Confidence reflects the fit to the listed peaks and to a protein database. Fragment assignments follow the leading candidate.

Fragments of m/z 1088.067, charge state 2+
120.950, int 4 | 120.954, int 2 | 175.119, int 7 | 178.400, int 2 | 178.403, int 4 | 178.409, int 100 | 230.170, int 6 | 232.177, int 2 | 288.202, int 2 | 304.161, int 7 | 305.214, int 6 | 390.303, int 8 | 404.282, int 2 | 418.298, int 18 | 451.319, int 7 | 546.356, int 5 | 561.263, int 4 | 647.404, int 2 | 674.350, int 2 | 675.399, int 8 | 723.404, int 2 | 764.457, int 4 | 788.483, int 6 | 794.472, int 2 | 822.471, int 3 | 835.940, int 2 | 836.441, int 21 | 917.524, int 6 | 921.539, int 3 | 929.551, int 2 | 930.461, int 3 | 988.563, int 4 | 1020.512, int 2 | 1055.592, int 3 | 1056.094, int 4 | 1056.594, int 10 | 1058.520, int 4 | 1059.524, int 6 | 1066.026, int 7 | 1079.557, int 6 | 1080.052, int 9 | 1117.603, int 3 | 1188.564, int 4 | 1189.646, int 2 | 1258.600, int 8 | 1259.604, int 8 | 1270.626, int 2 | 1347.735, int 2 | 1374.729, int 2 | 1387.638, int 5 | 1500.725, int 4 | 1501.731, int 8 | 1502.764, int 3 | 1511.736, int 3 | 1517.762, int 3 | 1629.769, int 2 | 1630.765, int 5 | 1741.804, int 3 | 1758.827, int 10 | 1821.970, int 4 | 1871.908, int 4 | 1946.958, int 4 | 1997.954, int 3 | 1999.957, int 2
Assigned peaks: 175.119 is y1 +R, 304.161 is y2 +E, 561.263 is y4 +QE, 674.350 is y5 +I, 930.461 is y7 +QQ, 1058.520 is y8 +Q, 1258.600 is y10 +AE, 1387.638 is y11 +E, 1500.725 is y12 +L, 1629.769 is y13 +E, 418.298 is b1 +[+304.2071]-L, 546.356 is b2 +Q, 675.399 is b3 +E, 788.483 is b4 +L, 917.524 is b5 +E, 988.563 is b6 +A, 1117.603 is b7 +E, 390.303 is a1, 647.404 is a3, 1079.557 is precursor-17(2+), 305.214 is cleaved tag, 1080.052 is precursor-17(2+) iso1, 1259.604 is y10 iso1
Candidate sequences:
#1 [+304.2071]-LQELEAEQQQIQEER (99%)
Molecular formula: C85[13C]7H152N24[15N]2O34
Bond coverage: 12 of 14
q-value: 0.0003
Residues whose order the peaks leave open: Q12-E13

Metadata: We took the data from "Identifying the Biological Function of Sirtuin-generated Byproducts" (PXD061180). The sample derives from Homo sapiens. The digestion used trypsin. Acquired on Orbitrap Fusion Lumos with HCD.